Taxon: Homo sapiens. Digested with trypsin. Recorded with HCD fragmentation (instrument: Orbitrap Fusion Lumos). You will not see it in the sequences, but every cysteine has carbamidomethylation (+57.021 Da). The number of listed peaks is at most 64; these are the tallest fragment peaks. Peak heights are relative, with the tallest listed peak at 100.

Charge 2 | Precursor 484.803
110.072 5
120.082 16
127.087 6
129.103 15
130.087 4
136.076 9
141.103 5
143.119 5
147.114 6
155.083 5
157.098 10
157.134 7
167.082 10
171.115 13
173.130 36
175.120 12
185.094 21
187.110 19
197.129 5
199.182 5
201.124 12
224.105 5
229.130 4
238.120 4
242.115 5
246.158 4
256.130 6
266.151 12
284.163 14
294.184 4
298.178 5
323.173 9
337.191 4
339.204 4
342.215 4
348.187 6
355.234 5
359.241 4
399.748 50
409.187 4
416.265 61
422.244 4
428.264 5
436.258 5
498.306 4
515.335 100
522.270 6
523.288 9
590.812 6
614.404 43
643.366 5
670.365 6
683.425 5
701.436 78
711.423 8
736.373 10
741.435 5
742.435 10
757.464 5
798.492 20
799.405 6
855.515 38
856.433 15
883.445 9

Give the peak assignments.
175.120 -> y1+ +R; 246.158 -> y2+ +A; 359.241 -> y3+ +L; 416.265 -> y4+ +G; 515.335 -> y5+ +V; 614.404 -> y6+ +V; 701.436 -> y7+ +S; 798.492 -> y8+ +P; 399.748 -> y8++; 855.515 -> y9+ +G; 428.264 -> y9++; 171.115 -> b2+ +LG; 229.130 -> y2-NH3+; 342.215 -> y3-NH3+; 498.306 -> y5-NH3+; 683.425 -> y7-H2O+; 337.191 -> b4-H2O+; 436.258 -> b5-H2O+; 143.119 -> a2+; 127.087 -> GP-CO internal; 129.103 -> VG-CO internal; 155.083 -> GP internal; 157.098 -> VG internal; 167.082 -> PS-H2O internal; 185.094 -> PS internal; 187.110 -> SV internal; 224.105 -> GPS-H2O internal; 242.115 -> GPS internal; 266.151 -> PSV-H2O internal; 284.163 -> PSV internal

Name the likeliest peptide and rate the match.
LGPSVVGLAR
Estimated probability: 0.99
Probable co-eluting peptide: LGEFFQTK [z=2] - 147.114 -> y1+; 523.288 -> y4+; 670.365 -> y5+; 799.405 -> y6+; 856.433 -> y7+